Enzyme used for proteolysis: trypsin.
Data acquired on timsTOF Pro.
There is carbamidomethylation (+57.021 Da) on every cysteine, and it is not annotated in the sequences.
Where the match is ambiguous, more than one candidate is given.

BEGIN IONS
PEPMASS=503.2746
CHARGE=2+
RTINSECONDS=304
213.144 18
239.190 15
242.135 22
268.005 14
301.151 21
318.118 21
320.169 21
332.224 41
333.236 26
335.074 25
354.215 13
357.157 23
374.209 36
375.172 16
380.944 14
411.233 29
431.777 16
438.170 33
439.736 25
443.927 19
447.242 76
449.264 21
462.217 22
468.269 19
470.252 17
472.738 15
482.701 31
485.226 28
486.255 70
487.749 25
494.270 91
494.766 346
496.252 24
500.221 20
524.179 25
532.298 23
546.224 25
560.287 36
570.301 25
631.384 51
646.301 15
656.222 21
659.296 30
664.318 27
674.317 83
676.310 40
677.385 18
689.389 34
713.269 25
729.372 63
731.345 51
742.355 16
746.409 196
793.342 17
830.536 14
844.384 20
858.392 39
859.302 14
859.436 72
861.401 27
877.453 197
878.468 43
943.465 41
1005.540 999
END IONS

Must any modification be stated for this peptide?
Negative.

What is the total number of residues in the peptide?
Peptide length = 9 residues.

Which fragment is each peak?
332.224 is y3; 631.384 is y6; 746.409 is y7; 877.453 is y8; 375.172 is b3; 674.317 is b6; 731.345 is b7; 859.436 is b8; 729.372 is y7-NH3; 242.135 is b2-H2O; 357.157 is b3-H2O; 494.270 is p-H2O²⁺; 494.766 is p-NH3²⁺; 1005.540 is p; 301.151 is internal DGK

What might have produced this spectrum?
KMDAIDGKK (prob. 0.99)

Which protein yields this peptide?
Cell surface protein SprA (BKM63_09260, A0A1J7BT01), residues 97 to 105; number of other genes with the same peptide: 1.

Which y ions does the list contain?
y3, y6, y7 and y8.

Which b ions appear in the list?
b3, b6, b7 and b8.

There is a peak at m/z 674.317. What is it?
The peak at m/z 674.317 belongs to b6, i.e. the first 6 residues (KMDAID), charge 1+.